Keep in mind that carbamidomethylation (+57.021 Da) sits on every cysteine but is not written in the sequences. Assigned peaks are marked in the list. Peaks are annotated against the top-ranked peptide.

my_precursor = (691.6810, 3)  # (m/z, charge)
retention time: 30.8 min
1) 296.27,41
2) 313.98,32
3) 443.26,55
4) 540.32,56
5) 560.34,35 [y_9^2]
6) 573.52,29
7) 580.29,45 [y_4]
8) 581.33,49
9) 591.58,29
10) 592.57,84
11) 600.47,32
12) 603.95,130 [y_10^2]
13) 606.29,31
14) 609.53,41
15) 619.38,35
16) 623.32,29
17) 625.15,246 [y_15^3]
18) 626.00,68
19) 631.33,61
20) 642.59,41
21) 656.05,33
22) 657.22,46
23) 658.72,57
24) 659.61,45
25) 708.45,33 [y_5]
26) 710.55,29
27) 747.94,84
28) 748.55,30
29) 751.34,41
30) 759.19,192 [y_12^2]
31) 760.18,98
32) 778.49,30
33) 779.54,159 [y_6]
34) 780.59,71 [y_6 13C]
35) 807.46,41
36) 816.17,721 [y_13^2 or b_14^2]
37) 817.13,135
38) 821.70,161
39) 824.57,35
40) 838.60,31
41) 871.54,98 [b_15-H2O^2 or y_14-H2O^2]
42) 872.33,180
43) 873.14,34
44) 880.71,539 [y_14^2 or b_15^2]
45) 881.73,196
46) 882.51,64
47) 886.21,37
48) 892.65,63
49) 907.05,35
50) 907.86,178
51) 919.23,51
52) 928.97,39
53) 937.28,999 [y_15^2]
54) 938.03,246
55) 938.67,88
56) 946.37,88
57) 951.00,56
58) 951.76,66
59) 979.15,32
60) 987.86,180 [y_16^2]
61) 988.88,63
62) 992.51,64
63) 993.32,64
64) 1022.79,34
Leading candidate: VTLENFYSNLIAQHEER[+10.0083] (0.99)
PTMs: a heavy SILAC label on R17; From protein: Serine/threonine-protein kinase 38 (Stk38, Q91VJ4); Residues: 25-41

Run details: Sample: Mus musculus. Recorded for this sample: material: embryonic stem cells; silac mix: empty vector IP (light) vs Tet1 FLAG IP (heavy). Proteins were cut into peptides with trypsin. Fragmentation: CID; instrument: LTQ Orbitrap Velos. Fragments were measured at unit resolution, so match them within 0.5 m/z.